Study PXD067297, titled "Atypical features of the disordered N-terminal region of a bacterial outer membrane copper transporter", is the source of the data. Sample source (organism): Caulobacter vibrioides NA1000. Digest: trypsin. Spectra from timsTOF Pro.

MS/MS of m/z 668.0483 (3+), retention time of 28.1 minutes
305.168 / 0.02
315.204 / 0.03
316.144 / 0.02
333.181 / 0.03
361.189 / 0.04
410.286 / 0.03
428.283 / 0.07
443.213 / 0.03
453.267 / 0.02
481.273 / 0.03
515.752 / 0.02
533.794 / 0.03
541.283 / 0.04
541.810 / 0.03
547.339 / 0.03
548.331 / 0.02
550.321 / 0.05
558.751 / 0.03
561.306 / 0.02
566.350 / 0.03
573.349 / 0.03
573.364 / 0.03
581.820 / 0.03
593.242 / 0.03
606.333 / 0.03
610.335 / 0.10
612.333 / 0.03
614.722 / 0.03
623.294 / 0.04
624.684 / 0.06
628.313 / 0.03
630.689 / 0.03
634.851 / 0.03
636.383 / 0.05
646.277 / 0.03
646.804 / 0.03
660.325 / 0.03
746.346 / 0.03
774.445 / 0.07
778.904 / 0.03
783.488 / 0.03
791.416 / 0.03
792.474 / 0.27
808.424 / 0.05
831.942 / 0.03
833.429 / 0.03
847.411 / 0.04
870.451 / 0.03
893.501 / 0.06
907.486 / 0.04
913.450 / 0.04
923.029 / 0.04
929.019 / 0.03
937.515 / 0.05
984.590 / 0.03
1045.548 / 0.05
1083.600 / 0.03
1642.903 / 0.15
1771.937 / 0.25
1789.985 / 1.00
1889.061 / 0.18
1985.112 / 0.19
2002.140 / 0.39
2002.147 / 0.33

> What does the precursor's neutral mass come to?
Multiplying (m/z − 1.00728) by 3 gives a neutral mass of 2001.123 Da.

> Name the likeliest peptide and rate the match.
#1 IVFGRPIGQNQGVAHPLAK [firm]

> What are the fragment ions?
428.283: y4 | 636.383: y6 | 792.474: y8 | 581.820: y11++ | 610.335: y12++ | 1642.903: y16 | 1789.985: y17 | 1889.061: y18 | 573.349: b5 | 783.488: b7 | 541.810: b10++ | 2002.140: precursor

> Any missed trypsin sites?
None present.

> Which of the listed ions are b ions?
b5, b7 and b10.

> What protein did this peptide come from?
Acyl-CoA dehydrogenase (CCNA_02413, A0A0H3CC12), residues 272 to 290.